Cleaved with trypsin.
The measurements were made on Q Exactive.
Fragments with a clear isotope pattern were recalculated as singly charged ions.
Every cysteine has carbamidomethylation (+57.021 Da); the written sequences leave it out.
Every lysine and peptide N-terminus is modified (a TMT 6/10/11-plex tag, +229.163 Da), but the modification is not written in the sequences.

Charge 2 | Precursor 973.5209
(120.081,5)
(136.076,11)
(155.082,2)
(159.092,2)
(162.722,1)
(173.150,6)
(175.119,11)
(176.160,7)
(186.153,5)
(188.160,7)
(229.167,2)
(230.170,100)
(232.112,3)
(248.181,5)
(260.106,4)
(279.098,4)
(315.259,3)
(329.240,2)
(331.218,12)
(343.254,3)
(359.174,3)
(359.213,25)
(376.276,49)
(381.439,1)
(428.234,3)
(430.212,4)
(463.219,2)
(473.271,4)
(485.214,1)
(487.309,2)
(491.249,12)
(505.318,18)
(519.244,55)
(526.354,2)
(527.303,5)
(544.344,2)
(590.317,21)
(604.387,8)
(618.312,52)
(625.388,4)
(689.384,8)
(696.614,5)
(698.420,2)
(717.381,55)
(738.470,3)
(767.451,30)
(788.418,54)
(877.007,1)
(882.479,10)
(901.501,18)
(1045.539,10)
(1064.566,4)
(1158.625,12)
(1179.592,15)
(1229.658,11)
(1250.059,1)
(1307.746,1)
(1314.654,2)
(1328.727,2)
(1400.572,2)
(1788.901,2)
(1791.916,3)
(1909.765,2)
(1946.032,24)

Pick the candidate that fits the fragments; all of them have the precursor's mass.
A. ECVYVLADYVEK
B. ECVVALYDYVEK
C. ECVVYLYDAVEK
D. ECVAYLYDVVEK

ECVVALYDYVEK, labeled B.

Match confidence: 99%
Fragment annotation: imm. Y = 136.076 | whole tag = 230.170 | int. CV-28 = 232.112 | int. CV = 260.106 | int. YD = 279.098 | a1 = 331.218 | int. CVV = 359.174 | b1 = 359.213 | y1 = 376.276 | int. CVVA = 430.212 | int. ALYD = 463.219 | y2-18 = 487.309 | a2 = 491.249 | y2 = 505.318 | b2 = 519.244 | a3 = 590.317 | y3 = 604.387 | b3 = 618.312 | a4 = 689.384 | b4 = 717.381 | y4 = 767.451 | b5 = 788.418 | y5 = 882.479 | b6 = 901.501 | y6 = 1045.539 | b7 = 1064.566 | y7 = 1158.625 | b8 = 1179.592 | y8 = 1229.658 | y9 = 1328.727 | precursor = 1946.032